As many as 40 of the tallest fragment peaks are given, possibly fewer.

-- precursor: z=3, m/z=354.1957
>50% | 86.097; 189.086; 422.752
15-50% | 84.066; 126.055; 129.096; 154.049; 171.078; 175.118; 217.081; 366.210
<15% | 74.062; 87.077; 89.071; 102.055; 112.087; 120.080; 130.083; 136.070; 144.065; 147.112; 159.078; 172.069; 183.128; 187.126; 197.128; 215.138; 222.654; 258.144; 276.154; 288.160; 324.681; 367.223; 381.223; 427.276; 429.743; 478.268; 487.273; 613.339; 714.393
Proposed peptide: SEITE(+57.02)LRR, probability 0.75
Peak annotations: [(86.097, "imm L/I"), (422.752, "y6++"), (189.086, "a2"), (175.118, "y1"), (366.210, "y5++"), (217.081, "b2"), (487.273, "y7++"), (714.393, "y5-NH3"), (112.087, "imm R-NH3"), (215.138, "int. IT"), (197.128, "int. IT-H2O"), (102.055, "imm E"), (478.268, "y7-H2O++"), (427.276, "y3-NH3"), (222.654, "y3++"), (613.339, "y4-NH3")]

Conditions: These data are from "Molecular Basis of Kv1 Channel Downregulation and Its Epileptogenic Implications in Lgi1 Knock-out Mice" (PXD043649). The sample was obtained from Mus musculus. The study asks why Kv1 potassium channels are downregulated in Lgi1 knock-out mice, a model of autosomal dominant lateral temporal lobe epilepsy. Kv1.2 complexes were immunoprecipitated from brains or hippocampi of wild type and Lgi1 knock-out juvenile mice in triplicate and analysed by mass spectrometry to compare the Kv1 interactome. Conditions of this sample: extract: anti-Kv1.2 immunoprecipitate (CHAPS-solubilised). The peptides result from digestion with trypsin. Measured on Q Exactive.